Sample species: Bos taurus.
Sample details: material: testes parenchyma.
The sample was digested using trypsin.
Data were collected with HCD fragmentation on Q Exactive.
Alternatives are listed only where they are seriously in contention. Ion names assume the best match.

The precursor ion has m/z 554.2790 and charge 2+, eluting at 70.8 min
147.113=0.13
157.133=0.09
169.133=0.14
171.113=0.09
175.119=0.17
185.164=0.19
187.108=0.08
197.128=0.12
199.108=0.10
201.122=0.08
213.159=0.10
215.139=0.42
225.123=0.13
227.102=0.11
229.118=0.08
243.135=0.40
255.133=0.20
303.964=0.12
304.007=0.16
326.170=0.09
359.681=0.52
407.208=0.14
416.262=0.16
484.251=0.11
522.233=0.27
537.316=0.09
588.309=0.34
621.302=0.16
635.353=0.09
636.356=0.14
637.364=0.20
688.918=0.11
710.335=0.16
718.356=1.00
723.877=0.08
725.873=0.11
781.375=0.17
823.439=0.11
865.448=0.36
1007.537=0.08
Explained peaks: 169.133 is internal PV-CO; 175.119 is y1; 197.128 is internal PV; 215.139 is a2; 225.123 is b2-H2O; 243.135 is b2; 359.681 is y6++; 407.208 is y3; 522.233 is y4; 621.302 is y5; 718.356 is y6
Best hit: ELFPVDTMR (99%)
Chemical formula: C49H78N12O15S
Matched intensity: 47%
Cleavages seen: 6 of 8
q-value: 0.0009
From protein: Isobutyryl-CoA dehydrogenase, mitochondrial (ACAD8, Q0NXR6)
Position in protein: 72-80
Neutral mass: 1106.543 Da
Residues whose order the peaks leave open: E1-L2, T7-M8